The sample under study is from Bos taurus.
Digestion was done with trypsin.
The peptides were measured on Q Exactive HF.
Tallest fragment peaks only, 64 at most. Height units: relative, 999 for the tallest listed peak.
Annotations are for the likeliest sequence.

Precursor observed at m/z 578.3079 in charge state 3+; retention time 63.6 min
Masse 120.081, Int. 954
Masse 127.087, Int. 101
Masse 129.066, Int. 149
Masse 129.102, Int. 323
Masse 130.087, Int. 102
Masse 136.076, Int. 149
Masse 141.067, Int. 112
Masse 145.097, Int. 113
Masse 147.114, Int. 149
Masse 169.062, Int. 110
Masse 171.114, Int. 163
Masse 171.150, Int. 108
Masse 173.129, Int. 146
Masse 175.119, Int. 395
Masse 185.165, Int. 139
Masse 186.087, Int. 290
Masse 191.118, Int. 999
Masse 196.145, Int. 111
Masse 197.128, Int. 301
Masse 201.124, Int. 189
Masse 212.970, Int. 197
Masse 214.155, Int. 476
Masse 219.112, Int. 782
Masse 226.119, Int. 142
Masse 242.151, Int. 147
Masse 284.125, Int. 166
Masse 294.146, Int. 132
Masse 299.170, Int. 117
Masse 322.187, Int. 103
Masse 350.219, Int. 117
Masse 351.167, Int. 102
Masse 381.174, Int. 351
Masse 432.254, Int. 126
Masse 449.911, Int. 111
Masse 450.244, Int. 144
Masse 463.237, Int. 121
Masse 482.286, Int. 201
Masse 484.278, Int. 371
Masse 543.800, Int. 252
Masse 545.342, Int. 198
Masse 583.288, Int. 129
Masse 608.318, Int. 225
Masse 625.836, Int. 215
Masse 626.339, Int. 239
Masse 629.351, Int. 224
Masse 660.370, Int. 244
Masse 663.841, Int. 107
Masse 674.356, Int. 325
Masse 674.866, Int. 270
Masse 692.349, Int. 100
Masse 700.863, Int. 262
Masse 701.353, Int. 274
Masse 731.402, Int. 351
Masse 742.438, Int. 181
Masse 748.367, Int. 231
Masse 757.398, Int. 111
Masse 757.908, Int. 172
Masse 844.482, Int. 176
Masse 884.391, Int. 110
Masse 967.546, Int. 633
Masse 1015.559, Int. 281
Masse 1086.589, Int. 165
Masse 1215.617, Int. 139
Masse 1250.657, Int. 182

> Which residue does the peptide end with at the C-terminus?
Arginine, R.

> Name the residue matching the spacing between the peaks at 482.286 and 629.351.
The residue mass of phenylalanine (F) is 147.068, which matches the gap of 147.065.

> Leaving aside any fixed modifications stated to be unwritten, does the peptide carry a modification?
None.

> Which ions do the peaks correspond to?
* 175.119 = y1 +R
* 482.286 = y4 +HVA
* 629.351 = y5 +F
* 742.438 = y6 +L
* 967.546 = y8 +PQ
* 484.278 = y8++
* 1250.657 = y11 +PAD
* 625.836 = y11++
* 674.356 = y12++ +P
* 242.151 = b2 +QL
* 748.367 = b8-H2O
* 214.155 = a2
* 284.125 = internal PAD
* 381.174 = internal PPAD
* 120.081 = immonium F
* 626.339 = y11++ 13C

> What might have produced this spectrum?
QLSGPPADPQLFHVAR, probability 98%
Probable second peptide in the scan: AFLGQEAGNLADLKER (3+, m/z 577.97): b2 219.112, y3 432.254, y4 545.342, y5 660.370, y6 731.402, y9 1015.559, y10 1086.589